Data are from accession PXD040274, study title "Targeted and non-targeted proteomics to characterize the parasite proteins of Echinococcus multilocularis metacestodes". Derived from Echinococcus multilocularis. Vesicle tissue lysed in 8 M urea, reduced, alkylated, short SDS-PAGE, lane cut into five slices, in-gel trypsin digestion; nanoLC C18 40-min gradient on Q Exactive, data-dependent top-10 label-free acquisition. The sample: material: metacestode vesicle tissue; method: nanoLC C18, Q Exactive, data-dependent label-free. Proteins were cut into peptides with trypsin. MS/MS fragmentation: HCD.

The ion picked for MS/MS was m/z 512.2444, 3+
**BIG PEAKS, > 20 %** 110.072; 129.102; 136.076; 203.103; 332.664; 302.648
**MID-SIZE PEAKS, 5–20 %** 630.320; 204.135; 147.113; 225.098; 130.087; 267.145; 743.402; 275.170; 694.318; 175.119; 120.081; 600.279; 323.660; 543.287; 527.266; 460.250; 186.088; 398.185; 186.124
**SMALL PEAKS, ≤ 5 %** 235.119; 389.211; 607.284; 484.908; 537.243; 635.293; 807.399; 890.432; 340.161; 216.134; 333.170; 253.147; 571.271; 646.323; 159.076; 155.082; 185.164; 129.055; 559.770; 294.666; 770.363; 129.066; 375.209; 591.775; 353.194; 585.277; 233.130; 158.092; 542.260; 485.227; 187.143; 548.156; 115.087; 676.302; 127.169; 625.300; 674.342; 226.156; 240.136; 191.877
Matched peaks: 147.11 -> y1 | 204.14 -> y2 | 275.17 -> y3 | 389.21 -> y4 | 460.25 -> y5 | 607.28 -> y6 | 694.32 -> y7 | 807.40 -> y8 | 591.78 -> y11^2 | 225.10 -> b2 | 353.19 -> b3 | 129.10 -> y1-H2O | 130.09 -> y1-NH3 | 186.12 -> y2-H2O | 543.29 -> y6-CH4SO | 630.32 -> y7-CH4SO | 676.30 -> y7-H2O | 743.40 -> y8-CH4SO | 559.77 -> y11-CH4SO^2 | 110.07 -> H immonium
Top candidate: HSKPM(+15.99)MLSM(+15.99)ANAGK
Assignment confidence: 60%
Next best: HSKPMM(+15.99)LSM(+15.99)ANAGK (confidence 40%)
The peaks do not settle the modification site.
Protein: Peptidyl-prolyl cis-trans isomerase (EmuJ_000920600, A0A068YAK8)
Protein positions: 89-102
Species: Echinococcus multilocularis